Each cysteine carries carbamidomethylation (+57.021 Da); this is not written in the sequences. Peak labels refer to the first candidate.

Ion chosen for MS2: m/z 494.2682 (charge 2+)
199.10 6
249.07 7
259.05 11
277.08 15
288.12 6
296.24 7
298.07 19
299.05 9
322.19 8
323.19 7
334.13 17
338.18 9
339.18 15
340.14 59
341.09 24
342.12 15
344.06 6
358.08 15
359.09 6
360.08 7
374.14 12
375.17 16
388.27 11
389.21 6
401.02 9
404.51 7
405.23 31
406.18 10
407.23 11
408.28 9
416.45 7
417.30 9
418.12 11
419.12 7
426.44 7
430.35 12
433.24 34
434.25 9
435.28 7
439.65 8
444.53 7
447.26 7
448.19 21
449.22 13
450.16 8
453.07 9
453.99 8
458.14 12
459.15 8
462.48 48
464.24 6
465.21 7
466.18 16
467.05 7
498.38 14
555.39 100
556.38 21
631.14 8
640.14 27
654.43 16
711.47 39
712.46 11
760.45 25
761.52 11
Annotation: 288.12 = y2; 498.38 = y4; 555.39 = y5; 654.43 = y6; 711.47 = y7; 277.08 = b2; 334.13 = b3; 433.24 = b4; 259.05 = b2-H2O; 249.07 = a2; 434.25 = b4 isotope; 556.38 = y5 isotope; 712.46 = y7 isotope
Best hit: M(+15.99)EGVGPILR [0.99]
Precursor mass error: -0.1 ppm
Bonds covered: 5 of 8
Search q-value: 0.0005
Neutral mass: 986.522 Da

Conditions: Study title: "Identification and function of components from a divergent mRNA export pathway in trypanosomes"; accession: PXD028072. Biological source: Trypanosoma cruzi Dm28c. Experimental condition: strain: Dm28c; treatment: pull-down bait TceIF4AIII. The proteins were cleaved with trypsin. The peptides were measured on LTQ Orbitrap XL ETD. Low-resolution MS/MS; allow 0.5 m/z on fragment masses.